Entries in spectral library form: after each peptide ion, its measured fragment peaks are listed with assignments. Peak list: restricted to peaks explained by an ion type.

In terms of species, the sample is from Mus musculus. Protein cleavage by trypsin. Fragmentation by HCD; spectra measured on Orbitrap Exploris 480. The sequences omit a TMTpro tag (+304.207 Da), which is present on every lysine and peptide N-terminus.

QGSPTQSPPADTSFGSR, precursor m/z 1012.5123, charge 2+
654.326 : 100% "y_6", 1034.499 : 59% "y_10", 577.332 : 42% "b_3",
1447.693 : 37% "y_14", 433.276 : 28% "b_1", 1121.531 : 23% "y_11",
990.529 : 21% "b_7", 1591.749 : 20% "y_16", 903.493 : 18% "b_6",
549.336 : 18% "a_3", 1017.471 : 15% "y_10-NH3", 490.298 : 14% "b_2",
175.120 : 11% "y_1", 381.180 : 8% "internal-PPAD", 405.281 : 8% "a_1",
775.436 : 7% "b_5", 769.353 : 7% "y_7", 972.514 : 7% "b_7-H2O",
1249.589 : 7% "y_12", 305.216 : 7% "cleaved tag", 937.445 : 7% "y_9",
553.277 : 6% "y_5", 962.531 : 6% "a_7", 1370.703 : 5% "b_11",
1003.507 : 5% "p-H2O 2+", 636.315 : 5% "y_6-H2O", 1534.729 : 5% "y_15",
752.330 : 5% "y_7-NH3", 319.175 : 5% "y_3", 1350.642 : 5% "y_13",
1232.569 : 5% "y_12-NH3", 482.228 : 4% "internal-PPADT", 466.245 : 4% "y_4",
559.320 : 3% "b_3-H2O", 1430.679 : 3% "y_14-NH3", 875.498 : 3% "a_6",
747.437 : 3% "a_5", 158.094 : 3% "y_1-NH3", 120.082 : 3% "F immonium",
449.218 : 3% "y_4-NH3"
Certainty: 99%

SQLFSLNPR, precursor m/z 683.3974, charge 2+
272.174 : 100% "y_2", 255.147 : 91% "y_2-NH3", 867.497 : 65% "b_5",
633.395 : 63% "b_3", 120.082 : 55% "F immonium", 175.120 : 55% "y_1",
520.309 : 48% "b_2", 369.191 : 40% "y_3-NH3", 305.216 : 34% "cleaved tag",
392.248 : 31% "b_1", 780.464 : 30% "b_4", 733.404 : 29% "y_6",
846.490 : 29% "y_7", 849.490 : 28% "b_5-H2O", 586.336 : 27% "y_5",
974.551 : 27% "y_8", 1094.629 : 23% "b_7", 158.094 : 18% "y_1-NH3",
616.368 : 14% "b_3-NH3", 499.303 : 14% "y_4", 980.584 : 13% "b_6",
605.399 : 12% "a_3", 462.239 : 11% "internal-FSLN", 386.218 : 11% "y_3"
Certainty: 99%

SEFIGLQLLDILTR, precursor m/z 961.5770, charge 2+
502.339 : 100% "y_4", 175.121 : 34% "y_1", 1141.704 : 32% "y_10",
668.364 : 28% "b_3", 838.471 : 27% "b_5", 781.449 : 21% "b_4",
521.294 : 21% "b_2", 120.082 : 21% "F immonium", 305.217 : 19% "cleaved tag",
1401.858 : 17% "y_12", 1254.788 : 16% "y_11", 951.556 : 15% "b_6",
1079.615 : 15% "b_7", 392.249 : 14% "b_1", 640.370 : 12% "a_3",
1420.814 : 12% "b_10", 617.367 : 11% "y_5", 1530.899 : 9% "y_13",
1192.700 : 8% "b_8", 971.596 : 8% "y_8", 389.254 : 7% "y_3",
299.174 : 7% "internal-GLQ", 342.206 : 7% "internal-LLD", 753.457 : 6% "a_4",
158.094 : 6% "y_1-NH3", 276.169 : 6% "y_2", 259.142 : 6% "y_2-NH3"
Certainty: 99%

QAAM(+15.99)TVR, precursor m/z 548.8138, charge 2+
516.815 : 100% "p-CH4SO 2+", 175.120 : 28% "y_1", 575.353 : 13% "b_3",
274.190 : 12% "y_2", 504.315 : 10% "b_2", 433.277 : 9% "b_1",
358.212 : 7% "y_3-NH3", 759.438 : 6% "b_5-CH4SO", 658.391 : 6% "b_4-CH4SO",
158.094 : 5% "y_1-NH3", 375.239 : 5% "y_3", 305.217 : 4% "cleaved tag",
600.351 : 4% "y_6-CH4SO", 722.389 : 3% "b_4", 257.163 : 3% "y_2-NH3",
405.282 : 2% "a_1", 458.275 : 2% "y_4-CH4SO"
Certainty: 99%

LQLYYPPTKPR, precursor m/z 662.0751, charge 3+
999.636 : 100% "y_6", 136.077 : 98% "Y immonium", 659.447 : 55% "b_3",
546.362 : 51% "b_2", 418.302 : 34% "b_1", 822.513 : 33% "b_4",
902.583 : 29% "y_5", 305.217 : 26% "cleaved tag", 1162.702 : 25% "y_7",
175.121 : 25% "y_1", 1326.769 : 23% "y_8 iso1", 500.322 : 20% "y_6 2+",
1325.767 : 18% "y_8", 982.611 : 16% "y_6-NH3", 272.174 : 14% "y_2",
985.578 : 13% "b_5", 1439.855 : 12% "y_9 iso1", 242.152 : 11% "internal-QL",
390.307 : 10% "a_1", 1567.915 : 10% "y_10 iso1", 631.451 : 8% "a_3",
794.517 : 8% "a_4", 1438.855 : 7% "y_9", 885.557 : 6% "y_5-NH3",
728.469 : 6% "internal-PPTK", 1566.913 : 6% "y_10", 405.217 : 6% "internal-QLY",
255.148 : 5% "y_2-NH3", 214.157 : 4% "internal-QL-CO", 518.366 : 4% "a_2"
Certainty: 99%